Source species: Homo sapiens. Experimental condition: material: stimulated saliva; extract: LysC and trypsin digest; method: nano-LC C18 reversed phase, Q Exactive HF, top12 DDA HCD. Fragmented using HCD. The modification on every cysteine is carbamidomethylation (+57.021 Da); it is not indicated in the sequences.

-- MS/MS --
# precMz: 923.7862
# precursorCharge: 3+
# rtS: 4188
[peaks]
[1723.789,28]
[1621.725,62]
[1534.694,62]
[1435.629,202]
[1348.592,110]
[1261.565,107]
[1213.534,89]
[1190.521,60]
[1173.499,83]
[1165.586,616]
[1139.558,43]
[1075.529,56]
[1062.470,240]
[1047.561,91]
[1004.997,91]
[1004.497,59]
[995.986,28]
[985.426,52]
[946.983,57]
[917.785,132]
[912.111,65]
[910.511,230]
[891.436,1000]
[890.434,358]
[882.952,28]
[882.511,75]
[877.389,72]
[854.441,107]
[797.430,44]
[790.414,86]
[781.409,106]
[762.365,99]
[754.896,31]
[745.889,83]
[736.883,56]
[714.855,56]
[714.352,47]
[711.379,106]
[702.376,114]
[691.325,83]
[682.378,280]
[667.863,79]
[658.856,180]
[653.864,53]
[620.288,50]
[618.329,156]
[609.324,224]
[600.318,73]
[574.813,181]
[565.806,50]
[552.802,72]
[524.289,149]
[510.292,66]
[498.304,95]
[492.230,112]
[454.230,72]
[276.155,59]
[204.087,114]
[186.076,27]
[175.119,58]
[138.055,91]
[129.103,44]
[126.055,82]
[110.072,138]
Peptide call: LRLDQGNLHTSVSSAQGQDAAQSEEK
Estimated probability: 99%
Also possible: none found
Mods: none
Calculated monoisotopic mass: 2768.3325 Da
Mass error: +1.5 ppm
Explained intensity: 53%
Bonds covered: 18 of 25
Source protein: Cornulin (CRNN, Q9UBG3)
Organism: Homo sapiens
Neutral mass: 2768.337 Da
Labelled peaks:
110.072	immonium H
129.103	y1-18
276.155	y2
492.230	y4
498.304	b4
524.289	b9^2
565.806	b10-18^2
574.813	b10^2
618.329	b11^2
620.288	y5
658.856	b12-18^2
667.863	b12^2
691.325	y6
702.376	b13-18^2
711.379	b13^2
745.889	b14-18^2
754.896	b14^2
762.365	y7
781.409	b15-18^2
790.414	b15^2
797.430	b7
854.441	b16^2
877.389	y8
882.511	a8
882.952	b17^2
910.511	b8
917.785	precursor-18^3
946.983	b18^2
995.986	b19-17^2
1004.497	b19^2
1004.997	b19^2 isotope
1047.561	b9
1062.470	y10
1075.529	b21^2
1139.558	b22^2
1173.499	y11-17
1190.521	y11
1261.565	y12
1348.592	y13
1435.629	y14
1534.694	y15
1621.725	y16